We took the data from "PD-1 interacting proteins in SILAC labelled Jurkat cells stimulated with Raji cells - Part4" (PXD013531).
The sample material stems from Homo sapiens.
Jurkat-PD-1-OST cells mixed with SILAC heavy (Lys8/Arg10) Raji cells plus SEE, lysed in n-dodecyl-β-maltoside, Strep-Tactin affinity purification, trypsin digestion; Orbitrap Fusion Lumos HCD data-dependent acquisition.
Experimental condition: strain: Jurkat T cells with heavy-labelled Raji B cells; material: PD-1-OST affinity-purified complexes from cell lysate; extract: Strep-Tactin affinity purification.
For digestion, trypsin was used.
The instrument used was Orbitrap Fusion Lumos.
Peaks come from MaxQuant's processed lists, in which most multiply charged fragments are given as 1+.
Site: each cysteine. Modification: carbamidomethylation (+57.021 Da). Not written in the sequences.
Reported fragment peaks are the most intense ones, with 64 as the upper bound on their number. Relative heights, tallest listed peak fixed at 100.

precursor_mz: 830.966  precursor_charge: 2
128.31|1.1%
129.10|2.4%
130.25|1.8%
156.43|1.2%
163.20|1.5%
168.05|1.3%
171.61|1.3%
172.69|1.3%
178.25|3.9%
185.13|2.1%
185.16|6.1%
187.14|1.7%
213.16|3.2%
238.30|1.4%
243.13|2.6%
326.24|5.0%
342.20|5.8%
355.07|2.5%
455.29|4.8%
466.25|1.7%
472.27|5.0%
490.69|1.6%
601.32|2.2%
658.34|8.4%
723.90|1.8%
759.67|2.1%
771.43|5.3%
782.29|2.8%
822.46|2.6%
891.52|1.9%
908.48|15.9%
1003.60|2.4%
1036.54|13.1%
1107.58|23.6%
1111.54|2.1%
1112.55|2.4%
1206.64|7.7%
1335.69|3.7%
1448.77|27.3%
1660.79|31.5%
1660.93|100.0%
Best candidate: LVLEVAQHLGESTVR[+10.0083]
Conf.: 99%
Modified residues: a heavy SILAC label on R15; Chemical formula: C66[13C]6H123N17[15N]4O23; Monoisotopic mass: 1659.9183 Da; Share of listed intensity explained: 78%; Bond coverage: 11 of 14; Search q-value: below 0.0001; Protein: ATP synthase F(1) complex subunit beta, mitochondrial (ATP5F1B, P06576); Position in protein: 95-109; Protein's organism: Homo sapiens; Precursor neutral mass: 1659.917 Da; Stretches of unproven order: L1-V2, S12-V14
Assigned peaks:
- y1, 185.13
- a2, 185.16
- b2, 213.16
- int. LE, 243.13
- b3, 326.24
- int. VLE, 342.20
- b4, 455.29
- y4, 472.27
- y5, 601.32
- y6, 658.34
- y7, 771.43
- prec-NH3++, 822.46
- y8, 908.48
- b9, 1003.60
- y9, 1036.54
- y10, 1107.58
- y11, 1206.64
- y12, 1335.69
- y13, 1448.77
- prec, 1660.93